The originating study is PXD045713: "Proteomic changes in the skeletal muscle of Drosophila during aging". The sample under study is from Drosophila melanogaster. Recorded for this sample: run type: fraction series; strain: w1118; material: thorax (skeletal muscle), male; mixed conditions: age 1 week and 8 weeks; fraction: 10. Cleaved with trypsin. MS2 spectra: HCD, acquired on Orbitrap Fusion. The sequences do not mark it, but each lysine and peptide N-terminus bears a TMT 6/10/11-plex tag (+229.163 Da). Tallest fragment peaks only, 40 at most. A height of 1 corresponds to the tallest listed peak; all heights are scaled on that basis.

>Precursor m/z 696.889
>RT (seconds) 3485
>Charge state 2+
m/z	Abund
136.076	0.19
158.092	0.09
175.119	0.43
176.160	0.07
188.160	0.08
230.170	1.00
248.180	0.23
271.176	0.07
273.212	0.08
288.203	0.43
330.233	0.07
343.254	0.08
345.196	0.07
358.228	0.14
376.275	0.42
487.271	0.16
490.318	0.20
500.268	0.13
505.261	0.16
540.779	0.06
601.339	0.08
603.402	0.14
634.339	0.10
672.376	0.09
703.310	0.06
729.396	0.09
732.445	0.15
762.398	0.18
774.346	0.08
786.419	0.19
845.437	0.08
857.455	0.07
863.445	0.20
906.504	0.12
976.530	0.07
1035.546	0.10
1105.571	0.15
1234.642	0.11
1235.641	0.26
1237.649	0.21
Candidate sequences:
- QEFQTIEIR | 99%
Modified residues: only the fixed ones
Intensity explained: 51%
Backbone bonds with an ion: 8 of 8
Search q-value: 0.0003
Protein's organism: Drosophila melanogaster
Order not shown by the fragments: none
Matched peaks: y1-NH3 = 158.092, y1 = 175.119, intact tag = 230.170, y2-NH3 = 271.176, y2 = 288.203, a1 = 330.233, b1 = 358.228, b2 = 487.271, b3 = 634.339, b4 = 762.398, b5-H2O = 845.437, b5 = 863.445, y7 = 906.504, b6 = 976.530, y8 = 1035.546, b7 = 1105.571